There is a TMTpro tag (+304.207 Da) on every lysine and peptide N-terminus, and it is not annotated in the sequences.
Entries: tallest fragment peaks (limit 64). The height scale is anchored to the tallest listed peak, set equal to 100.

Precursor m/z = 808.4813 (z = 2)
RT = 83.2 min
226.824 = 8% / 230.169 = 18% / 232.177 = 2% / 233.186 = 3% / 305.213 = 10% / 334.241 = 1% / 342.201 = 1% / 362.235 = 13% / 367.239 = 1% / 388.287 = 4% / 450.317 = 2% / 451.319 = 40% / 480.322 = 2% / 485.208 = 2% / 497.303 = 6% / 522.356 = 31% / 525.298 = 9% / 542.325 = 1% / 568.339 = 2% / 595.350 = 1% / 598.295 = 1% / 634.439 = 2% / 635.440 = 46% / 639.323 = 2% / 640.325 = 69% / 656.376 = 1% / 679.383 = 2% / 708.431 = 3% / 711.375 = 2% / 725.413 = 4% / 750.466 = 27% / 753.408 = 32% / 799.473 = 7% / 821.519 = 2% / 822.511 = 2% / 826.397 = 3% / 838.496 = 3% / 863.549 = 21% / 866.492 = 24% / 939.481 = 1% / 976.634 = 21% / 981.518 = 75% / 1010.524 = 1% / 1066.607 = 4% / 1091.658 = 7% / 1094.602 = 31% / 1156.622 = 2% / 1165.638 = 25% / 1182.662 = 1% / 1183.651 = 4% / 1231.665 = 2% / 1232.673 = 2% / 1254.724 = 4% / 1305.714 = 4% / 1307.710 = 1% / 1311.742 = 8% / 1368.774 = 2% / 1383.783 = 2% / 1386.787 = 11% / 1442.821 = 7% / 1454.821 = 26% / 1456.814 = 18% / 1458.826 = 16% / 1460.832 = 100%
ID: GYDILDLAK
Confidence: 99%
PTMs: only the fixed ones
Chemical formula: C62[13C]14H124N12[15N]4O21
Calculated monoisotopic mass: 1614.9478 Da
Backbone bonds with an ion: 8 of 8
Observed mass: 1614.948 Da
Order not fixed by the main ion series: none
Fragment matches: 305.213 is cleaved tag, 334.241 is a1, 342.201 is internal DIL, 362.235 is b1, 451.319 is y1, 497.303 is a2, 522.356 is y2, 525.298 is b2, 635.440 is y3, 640.325 is b3, 725.413 is a4, 750.466 is y4, 753.408 is b4, 799.473 is p-H2O²⁺, 838.496 is a5, 863.549 is y5, 866.492 is b5, 976.634 is y6, 981.518 is b6, 1066.607 is a7, 1091.658 is y7, 1094.602 is b7, 1165.638 is b8, 1254.724 is y8

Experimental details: The proteins had been digested by trypsin. Data acquired on Orbitrap Fusion Lumos.